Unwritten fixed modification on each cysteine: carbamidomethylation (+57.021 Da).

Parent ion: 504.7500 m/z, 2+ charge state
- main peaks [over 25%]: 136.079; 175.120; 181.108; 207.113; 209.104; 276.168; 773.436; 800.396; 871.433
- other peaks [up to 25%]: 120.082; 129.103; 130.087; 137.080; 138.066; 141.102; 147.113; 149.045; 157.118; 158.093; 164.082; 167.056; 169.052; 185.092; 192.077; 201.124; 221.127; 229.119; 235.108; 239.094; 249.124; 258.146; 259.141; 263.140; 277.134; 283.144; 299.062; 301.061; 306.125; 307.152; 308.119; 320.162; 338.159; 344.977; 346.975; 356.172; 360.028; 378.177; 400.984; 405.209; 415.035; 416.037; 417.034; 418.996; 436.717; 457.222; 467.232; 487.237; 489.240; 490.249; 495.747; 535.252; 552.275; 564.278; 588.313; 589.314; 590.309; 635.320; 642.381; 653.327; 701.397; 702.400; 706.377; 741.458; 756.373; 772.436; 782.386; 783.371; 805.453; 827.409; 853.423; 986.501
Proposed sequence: HAFTFETR
Reliability: 0.99
PTMs: none | Molecular formula: C46H65N13O13 | Share of listed intensity explained: 56% | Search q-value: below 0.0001 | Protein: Diaminopimelate epimerase (dapF, Q57AW6) | Measured neutral mass: 1007.485 Da | Order not shown by the fragments: none
Explained peaks:
m/z 120.08: immonium F
m/z 158.09: y1-17
m/z 175.12: y1
m/z 181.11: a2
m/z 209.10: b2
m/z 221.13: int. FT-28
m/z 249.12: int. FT
m/z 259.14: y2-17
m/z 276.17: y2
m/z 320.16: int. AFT
m/z 338.16: b3-18
m/z 356.17: b3
m/z 405.21: y3
m/z 457.22: b4
m/z 467.23: int. AFTF
m/z 495.75: p-18(2+)
m/z 535.25: y4-17
m/z 552.28: y4
m/z 635.32: y5-18
m/z 653.33: y5
m/z 782.39: y6-18
m/z 783.37: y6-17
m/z 800.40: y6
m/z 853.42: y7-18
m/z 871.43: y7

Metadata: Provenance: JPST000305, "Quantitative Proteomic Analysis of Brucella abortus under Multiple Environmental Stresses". Biological source: Brucella abortus. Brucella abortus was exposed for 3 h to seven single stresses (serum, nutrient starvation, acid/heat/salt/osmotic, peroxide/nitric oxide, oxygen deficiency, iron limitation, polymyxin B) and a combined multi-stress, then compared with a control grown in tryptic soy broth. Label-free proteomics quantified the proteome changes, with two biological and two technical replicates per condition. Sample details: strain: 104-M; material: cells. The proteins underwent trypsin digestion. Measured on Q Exactive.